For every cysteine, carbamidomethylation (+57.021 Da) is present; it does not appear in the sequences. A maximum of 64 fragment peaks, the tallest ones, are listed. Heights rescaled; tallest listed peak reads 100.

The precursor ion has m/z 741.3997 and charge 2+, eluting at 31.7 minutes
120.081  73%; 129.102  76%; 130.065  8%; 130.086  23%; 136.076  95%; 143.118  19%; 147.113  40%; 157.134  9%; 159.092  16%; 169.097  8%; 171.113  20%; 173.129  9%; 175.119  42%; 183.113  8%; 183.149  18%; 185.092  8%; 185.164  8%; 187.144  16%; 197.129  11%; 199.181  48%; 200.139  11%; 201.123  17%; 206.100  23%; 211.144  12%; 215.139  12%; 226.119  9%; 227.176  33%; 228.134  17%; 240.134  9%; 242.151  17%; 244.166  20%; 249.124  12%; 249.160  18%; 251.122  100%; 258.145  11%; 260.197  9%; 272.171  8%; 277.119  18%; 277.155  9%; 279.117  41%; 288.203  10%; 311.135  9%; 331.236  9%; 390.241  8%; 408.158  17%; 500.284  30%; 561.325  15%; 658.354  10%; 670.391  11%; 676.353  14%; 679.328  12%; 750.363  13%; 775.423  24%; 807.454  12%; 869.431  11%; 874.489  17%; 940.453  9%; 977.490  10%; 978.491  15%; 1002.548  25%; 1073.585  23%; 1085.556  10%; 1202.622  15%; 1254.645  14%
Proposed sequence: LPSVFMHGLPGAQK, almost certain
Chemical formula: C68H108N18O17S; Theoretical neutral mass: 1480.7861 Da; Precursor mass error: -0.8 ppm; Share of listed intensity explained: 28%; Backbone bonds with an ion: 7 of 13; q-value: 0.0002; Neutral mass: 1480.785 Da
Assigned peaks: 129.102 [y1-H2O], 120.081 [F immonium], 147.113 [y1], 500.284 [y5], 130.086 [y1-NH3], 183.149 [a2], 676.353 [y13-NH3++], 1254.645 [y12-NH3], 807.454 [y8], 211.144 [b2], 869.431 [b8], 670.391 [y7], 258.145 [y2-NH3], 1085.556 [y10], 226.119 [PGA internal]

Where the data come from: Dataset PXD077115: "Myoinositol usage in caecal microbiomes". Source organism: Gallus gallus. Proteolytic enzyme: trypsin. The instrument was Q Exactive HF, and the fragmentation method was HCD.